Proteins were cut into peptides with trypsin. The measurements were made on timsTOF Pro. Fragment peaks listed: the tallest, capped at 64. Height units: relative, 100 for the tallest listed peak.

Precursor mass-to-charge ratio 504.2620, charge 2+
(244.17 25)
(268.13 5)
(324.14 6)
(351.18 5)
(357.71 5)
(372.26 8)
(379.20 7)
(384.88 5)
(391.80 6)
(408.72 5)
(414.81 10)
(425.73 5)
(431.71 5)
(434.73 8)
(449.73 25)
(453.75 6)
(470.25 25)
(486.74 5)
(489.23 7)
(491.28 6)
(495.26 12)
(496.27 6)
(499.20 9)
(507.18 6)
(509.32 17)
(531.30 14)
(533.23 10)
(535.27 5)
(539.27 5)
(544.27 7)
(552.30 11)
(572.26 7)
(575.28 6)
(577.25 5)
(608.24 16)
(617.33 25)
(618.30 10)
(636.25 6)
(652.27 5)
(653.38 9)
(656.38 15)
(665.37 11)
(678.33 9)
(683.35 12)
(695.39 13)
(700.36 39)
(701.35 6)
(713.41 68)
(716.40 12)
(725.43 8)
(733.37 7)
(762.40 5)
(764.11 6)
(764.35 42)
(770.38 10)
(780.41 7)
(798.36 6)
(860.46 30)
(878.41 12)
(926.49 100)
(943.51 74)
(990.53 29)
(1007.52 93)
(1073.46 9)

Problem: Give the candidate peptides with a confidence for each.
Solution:
  M(+15.99)FGFHKPK	0.99

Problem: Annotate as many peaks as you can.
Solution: 244.17 y2; 372.26 y3; 470.25 int. GFHK; 495.26 precursor-H2O(2+); 499.20 b4; 509.32 y4; 572.26 b5-CH4SO; 636.25 b5; 700.36 b6-CH4SO; 713.41 y6; 764.35 b6

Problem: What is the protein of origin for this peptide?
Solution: SIN3-HDAC complex-associated factor (SINHCAF, Q9NP50, Homo sapiens), residues 1 to 8.

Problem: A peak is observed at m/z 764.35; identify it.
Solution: m/z 764.35 is identified as b6, representing the first 6 residues (MFGFHK), charge 1+.

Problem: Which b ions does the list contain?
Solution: b4, b5 and b6.

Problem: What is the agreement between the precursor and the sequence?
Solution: Theoretical m/z 504.2602; mass error +3.6 ppm.